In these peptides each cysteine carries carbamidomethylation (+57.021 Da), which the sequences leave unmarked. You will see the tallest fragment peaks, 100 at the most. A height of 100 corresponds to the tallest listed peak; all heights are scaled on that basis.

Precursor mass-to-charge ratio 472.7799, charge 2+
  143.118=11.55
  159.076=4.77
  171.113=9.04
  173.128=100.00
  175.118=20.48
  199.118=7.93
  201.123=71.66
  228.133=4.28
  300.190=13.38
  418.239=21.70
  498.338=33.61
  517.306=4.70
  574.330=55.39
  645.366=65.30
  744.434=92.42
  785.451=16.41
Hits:
#1 TVVAGVVSGR | 99%
Molecular formula: C40H73N13O13 | Share of listed intensity explained: 88% | Backbone bonds with an ion: 6 of 9 | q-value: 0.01 | Stretches of unproven order: T1-V2, V7-G9
Fragment ions: a2 at 173.128 | y8 at 744.434 | b2 at 201.123 | y7 at 645.366 | y6 at 574.330 | y4 at 418.239 | y1 at 175.118 | b3 at 300.190 | internal-VA-CO at 143.118 | internal-VA at 171.113 | y5 at 517.306 | internal-VAG at 228.133

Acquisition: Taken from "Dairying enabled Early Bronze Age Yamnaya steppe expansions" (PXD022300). Sample details: organism: Homo sapiens; material: dental calculus (ancient). Proteins were subjected to digestion with trypsin. MS/MS acquired on Q Exactive HF.